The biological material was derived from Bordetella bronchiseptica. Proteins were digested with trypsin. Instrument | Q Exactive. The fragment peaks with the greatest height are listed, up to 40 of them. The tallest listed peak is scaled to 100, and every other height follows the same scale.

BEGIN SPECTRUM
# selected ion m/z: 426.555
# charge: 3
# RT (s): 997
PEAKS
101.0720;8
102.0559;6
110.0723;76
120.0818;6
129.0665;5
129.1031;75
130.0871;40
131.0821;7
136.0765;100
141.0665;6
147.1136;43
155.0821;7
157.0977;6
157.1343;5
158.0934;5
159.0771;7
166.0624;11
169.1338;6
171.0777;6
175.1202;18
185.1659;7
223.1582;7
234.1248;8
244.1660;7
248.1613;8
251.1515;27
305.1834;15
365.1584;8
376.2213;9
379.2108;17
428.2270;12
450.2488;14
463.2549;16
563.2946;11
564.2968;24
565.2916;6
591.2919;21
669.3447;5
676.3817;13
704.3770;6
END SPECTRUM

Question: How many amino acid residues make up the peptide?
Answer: Residue count: 12.

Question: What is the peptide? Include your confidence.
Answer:
  LHQAYTTSAGTK - very strong, 99%

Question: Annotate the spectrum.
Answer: {"imm Q": 101.07, "imm H": 110.07, "internal-AG": 129.07, "y1-H2O": 129.10, "y1-NH3": 130.09, "internal-SA-CO": 131.08, "imm Y": 136.08, "internal-SA-H2O": 141.07, "y1": 147.11, "internal-SA": 159.08, "a2": 223.16, "y2": 248.16, "b2": 251.15, "y3": 305.18, "y4": 376.22, "b3": 379.21, "b4": 450.25, "y5": 463.25, "y6": 564.30}